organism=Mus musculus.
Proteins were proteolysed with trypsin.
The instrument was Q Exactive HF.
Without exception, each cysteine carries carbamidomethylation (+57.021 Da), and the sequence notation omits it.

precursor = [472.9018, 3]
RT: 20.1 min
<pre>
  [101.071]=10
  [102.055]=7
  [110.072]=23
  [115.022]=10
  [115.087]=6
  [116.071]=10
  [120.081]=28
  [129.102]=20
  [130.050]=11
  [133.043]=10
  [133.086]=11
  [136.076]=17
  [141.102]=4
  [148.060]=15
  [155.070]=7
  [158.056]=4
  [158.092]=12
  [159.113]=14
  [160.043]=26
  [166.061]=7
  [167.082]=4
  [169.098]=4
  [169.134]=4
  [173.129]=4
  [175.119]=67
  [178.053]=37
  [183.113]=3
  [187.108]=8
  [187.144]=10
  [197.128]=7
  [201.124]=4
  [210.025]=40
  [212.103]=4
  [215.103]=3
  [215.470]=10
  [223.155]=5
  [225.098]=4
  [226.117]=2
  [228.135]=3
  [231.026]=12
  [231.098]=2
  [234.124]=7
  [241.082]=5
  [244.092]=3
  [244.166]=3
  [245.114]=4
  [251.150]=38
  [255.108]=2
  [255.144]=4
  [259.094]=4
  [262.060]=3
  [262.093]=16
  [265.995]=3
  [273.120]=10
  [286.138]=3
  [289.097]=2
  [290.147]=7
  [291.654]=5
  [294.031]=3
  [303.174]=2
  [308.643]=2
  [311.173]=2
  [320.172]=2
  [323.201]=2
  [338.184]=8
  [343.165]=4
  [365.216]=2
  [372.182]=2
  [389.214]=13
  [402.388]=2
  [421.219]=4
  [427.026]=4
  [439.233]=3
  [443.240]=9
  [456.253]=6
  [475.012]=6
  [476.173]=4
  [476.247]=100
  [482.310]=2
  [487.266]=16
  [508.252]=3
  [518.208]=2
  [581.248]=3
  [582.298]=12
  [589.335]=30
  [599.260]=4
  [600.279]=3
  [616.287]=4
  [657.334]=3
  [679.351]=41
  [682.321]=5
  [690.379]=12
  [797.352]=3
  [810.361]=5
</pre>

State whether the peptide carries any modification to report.
Negative.

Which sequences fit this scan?
LHSTCQTISVDR [0.99]

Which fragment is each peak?
175.119 y1
290.147 y2
389.214 y3
476.247 y4
589.335 y5
690.379 y6
251.150 b2
338.184 b3
439.233 b4
599.260 b5
158.092 y1-NH3
273.120 y2-NH3
320.172 b3-H2O
421.219 b4-H2O
581.248 b5-H2O
810.361 b7-H2O
223.155 a2
101.071 imm. Q
110.072 imm. H
133.043 imm. C(cam)

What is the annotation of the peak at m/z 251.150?
m/z 251.150 represents b2, namely the first 2 residues (LH), charge 1+.

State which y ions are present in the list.
y1, y2, y3, y4, y5 and y6.

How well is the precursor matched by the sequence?
The computed m/z is 472.9015; the error is therefore +0.6 ppm.

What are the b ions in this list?
b2, b3, b4 and b5.